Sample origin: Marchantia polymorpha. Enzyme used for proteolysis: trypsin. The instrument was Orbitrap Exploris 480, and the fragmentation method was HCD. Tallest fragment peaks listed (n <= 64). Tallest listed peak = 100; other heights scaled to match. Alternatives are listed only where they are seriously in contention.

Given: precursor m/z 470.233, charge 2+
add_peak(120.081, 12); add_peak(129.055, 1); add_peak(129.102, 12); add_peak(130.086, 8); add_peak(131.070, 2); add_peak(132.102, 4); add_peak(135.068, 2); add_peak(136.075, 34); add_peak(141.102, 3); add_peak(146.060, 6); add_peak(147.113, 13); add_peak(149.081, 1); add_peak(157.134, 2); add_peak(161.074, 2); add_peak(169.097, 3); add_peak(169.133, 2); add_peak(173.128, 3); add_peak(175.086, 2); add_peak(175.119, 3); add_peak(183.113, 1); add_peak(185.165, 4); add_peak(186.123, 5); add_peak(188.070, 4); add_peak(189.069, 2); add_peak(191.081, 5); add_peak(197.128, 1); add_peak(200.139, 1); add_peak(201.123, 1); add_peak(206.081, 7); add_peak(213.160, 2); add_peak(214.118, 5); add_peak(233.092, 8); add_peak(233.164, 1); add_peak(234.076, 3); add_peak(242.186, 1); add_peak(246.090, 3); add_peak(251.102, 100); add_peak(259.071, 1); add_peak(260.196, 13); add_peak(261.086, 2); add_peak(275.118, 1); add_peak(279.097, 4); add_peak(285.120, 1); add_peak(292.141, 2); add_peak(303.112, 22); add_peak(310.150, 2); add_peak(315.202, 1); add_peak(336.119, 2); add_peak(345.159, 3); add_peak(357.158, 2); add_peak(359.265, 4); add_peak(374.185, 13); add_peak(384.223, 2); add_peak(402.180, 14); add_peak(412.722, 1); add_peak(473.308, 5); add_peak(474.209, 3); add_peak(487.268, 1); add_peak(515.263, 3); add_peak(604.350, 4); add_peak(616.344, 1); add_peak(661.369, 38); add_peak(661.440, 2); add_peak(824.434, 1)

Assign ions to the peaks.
[(147.113, "y1 +K"), (260.196, "y2 +L"), (359.265, "y3 +V"), (473.308, "y4 +N"), (604.350, "y5 +M"), (661.369, "y6 +G"), (824.434, "y7 +Y"), (412.722, "y7++"), (279.097, "b2 +DY"), (336.119, "b3 +G"), (129.102, "y1-H2O"), (130.086, "y1-NH3"), (242.186, "y2-H2O"), (261.086, "b2-H2O"), (251.102, "a2"), (161.074, "internal-GM-CO"), (185.165, "internal-VL-CO"), (186.123, "internal-NV-CO"), (189.069, "internal-GM"), (213.160, "internal-VL"), (214.118, "internal-NV"), (246.090, "internal-MN"), (303.112, "internal-GMN"), (345.159, "internal-MNV"), (402.180, "internal-GMNV"), (136.075, "imm Y")]

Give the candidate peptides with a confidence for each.
* DYGMNVLK, 99%